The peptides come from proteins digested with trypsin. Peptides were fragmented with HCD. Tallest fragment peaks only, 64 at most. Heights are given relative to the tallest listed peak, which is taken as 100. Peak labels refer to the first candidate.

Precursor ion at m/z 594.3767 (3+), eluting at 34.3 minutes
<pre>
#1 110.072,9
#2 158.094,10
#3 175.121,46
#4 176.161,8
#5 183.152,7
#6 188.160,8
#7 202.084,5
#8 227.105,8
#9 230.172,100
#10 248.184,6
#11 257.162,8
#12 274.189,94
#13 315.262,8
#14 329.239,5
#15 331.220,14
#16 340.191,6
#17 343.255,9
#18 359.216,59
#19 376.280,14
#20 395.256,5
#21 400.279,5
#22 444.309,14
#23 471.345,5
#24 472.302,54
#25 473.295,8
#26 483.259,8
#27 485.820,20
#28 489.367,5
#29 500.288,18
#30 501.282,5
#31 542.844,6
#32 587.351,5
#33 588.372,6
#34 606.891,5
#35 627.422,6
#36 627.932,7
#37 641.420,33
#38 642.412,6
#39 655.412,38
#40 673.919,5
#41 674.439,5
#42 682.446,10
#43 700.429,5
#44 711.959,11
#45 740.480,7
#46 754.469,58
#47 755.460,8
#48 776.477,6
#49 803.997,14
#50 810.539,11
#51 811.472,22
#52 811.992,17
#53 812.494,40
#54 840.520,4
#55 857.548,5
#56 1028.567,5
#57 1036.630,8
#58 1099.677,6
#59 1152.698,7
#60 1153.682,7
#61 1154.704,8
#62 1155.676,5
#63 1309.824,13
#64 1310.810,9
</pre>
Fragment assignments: 175.121 y1, 274.189 y2, 500.288 y4, 857.548 y5, 485.820 y6²⁺, 1099.677 y7, 606.891 y8²⁺, 1309.824 y9, 655.412 y9²⁺, 711.959 y10²⁺, 359.216 b1, 472.302 b2, 682.446 b4, 641.420 b7²⁺, 754.469 b9²⁺, 803.997 b10²⁺, 158.094 y1-NH3, 257.162 y2-NH3, 483.259 y4-NH3, 840.520 y5-NH3, 331.220 a1, 444.309 a2, 588.372 precursor-H2O³⁺, 227.105 internal PE, 340.191 internal PLE, 810.539 internal PLEIK[TMT6plex], 230.172 whole tag
Leading candidate: [TMT6plex]-EIPLEIK[TMT6plex]PEVR, very high, 99%
Modifications: a TMT 6/10/11-plex tag on the N-terminus and a TMT 6/10/11-plex tag on K7 | Molecular formula: C76[13C]8H143N17[15N]2O22 | Error: +12.3 ppm | Matched intensity: 69% | Cleavages seen: 9 of 10 | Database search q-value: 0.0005 | Neutral mass: 1780.108 Da